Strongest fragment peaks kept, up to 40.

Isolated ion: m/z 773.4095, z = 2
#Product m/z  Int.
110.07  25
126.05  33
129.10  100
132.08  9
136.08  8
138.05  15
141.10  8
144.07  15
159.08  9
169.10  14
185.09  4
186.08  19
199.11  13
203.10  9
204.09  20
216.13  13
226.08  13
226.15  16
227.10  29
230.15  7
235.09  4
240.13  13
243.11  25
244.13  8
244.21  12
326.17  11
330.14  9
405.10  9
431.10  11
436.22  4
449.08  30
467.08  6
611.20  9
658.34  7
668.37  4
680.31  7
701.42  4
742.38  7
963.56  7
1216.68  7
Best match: NQSPKIVVSKETTD
Probability: 90%
Calculated monoisotopic mass: 1544.8046 Da; Mass error: -0.1 ppm; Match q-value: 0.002; Protein match: Facilitated trehalose transporter Tret1-like (LOC103519505, A0A3Q0JEA2); Location: 484-497; Precursor neutral mass: 1544.804 Da; Order taken from the database: N1-Q2, P4-I6, S9-T12, T13-D14
Peak assignments: [(243.11, "b2"), (226.08, "b2-NH3"), (330.14, "b3"), (1216.68, "y11"), (680.31, "y6"), (668.37, "b6"), (235.09, "y2")]

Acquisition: Sample organism: Diaphorina citri. Which protease was used? None; the peptides were measured undigested. What were the spectra measured on? Orbitrap Fusion Lumos.